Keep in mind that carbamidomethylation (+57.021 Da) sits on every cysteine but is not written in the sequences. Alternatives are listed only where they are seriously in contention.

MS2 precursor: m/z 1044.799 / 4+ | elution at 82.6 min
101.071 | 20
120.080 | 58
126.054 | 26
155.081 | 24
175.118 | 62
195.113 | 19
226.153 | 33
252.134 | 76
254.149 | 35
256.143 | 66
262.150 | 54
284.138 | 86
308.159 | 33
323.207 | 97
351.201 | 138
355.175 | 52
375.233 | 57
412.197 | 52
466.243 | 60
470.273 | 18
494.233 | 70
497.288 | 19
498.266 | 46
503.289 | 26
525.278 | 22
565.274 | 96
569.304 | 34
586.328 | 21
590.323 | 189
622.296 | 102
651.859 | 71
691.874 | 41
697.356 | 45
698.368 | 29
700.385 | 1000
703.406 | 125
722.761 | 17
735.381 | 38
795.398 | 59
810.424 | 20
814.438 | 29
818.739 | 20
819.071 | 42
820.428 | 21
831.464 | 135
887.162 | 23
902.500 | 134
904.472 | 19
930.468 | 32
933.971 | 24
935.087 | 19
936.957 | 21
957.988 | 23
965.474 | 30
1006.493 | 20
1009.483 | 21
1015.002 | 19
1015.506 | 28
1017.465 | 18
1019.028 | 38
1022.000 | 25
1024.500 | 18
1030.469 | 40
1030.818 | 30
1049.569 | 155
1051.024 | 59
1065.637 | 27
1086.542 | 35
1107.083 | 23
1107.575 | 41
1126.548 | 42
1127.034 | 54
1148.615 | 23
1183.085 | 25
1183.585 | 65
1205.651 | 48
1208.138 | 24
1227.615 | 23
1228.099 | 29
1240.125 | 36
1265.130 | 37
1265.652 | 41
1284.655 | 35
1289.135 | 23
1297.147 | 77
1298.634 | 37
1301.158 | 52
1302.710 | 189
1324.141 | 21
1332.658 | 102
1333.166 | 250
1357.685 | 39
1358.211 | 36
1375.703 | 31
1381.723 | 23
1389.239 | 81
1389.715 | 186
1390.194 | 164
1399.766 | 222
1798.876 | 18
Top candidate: (-17.03)-QVPWAGIGSM(+15.99)PALHTLNLDHNLIDALPPGVFAQLSQLSR (prob. 98%)
Modified residues: cyclisation to pyroglutamate on the N-terminus and oxidation on M10 | Calculated monoisotopic mass: 4175.1626 Da | Backbone bonds with an ion: 21 of 38 | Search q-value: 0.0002 | Neutral mass: 4175.167 Da
Annotated peaks:
700.39  y13^2+
1333.17  b25^2+ iso1
1399.77  y13
1302.71  y12
590.32  y5
1049.57  y9
351.20  int(PPGV)
831.46  y7
902.50  y8
703.41  y6
1332.66  b25^2+
622.30  b6
565.27  b5
284.14  int(PW)
1297.15  b24^2+
252.13  int(PPG)
651.86  y12^2+
494.23  b4
256.14  int(PW-CO)
1183.59  b22^2+ iso1
175.12  y1
466.24  a4
120.08  Imm-F
375.23  y3
262.15  y2
1127.03  b21^2+ iso1
355.18  int(PWA)
412.20  int(PWAG)
1205.65  y11
498.27  int(PPGVF)
1126.55  b21^2+
691.87  y13-NH3^2+
735.38  b7
1358.21  y25-NH3^2+
254.15  int(PGV)
569.30  int(PPGVFA)
308.16  b3
814.44  y7-NH3
503.29  y4
1183.09  b22^2+
155.08  int(PG)
525.28  int(PWAGI)
1324.14  b25-NH3^2+
101.07  Imm-Q
195.11  int(PP)

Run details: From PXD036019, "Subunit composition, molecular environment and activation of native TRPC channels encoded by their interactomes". The study covers Mus musculus and Rattus norvegicus. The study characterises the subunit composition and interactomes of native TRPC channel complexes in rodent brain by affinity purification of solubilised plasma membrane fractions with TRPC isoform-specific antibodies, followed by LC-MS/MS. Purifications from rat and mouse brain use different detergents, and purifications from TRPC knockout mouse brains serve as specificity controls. Experimental condition: material: brain plasma membrane-enriched fraction; genotype: TRPC1 knockout; treatment: affinity purification with anti-TRPC1 antibodies (1A+1B); extract: solubilised in ComplexioLyte CL-91. Digestion: trypsin.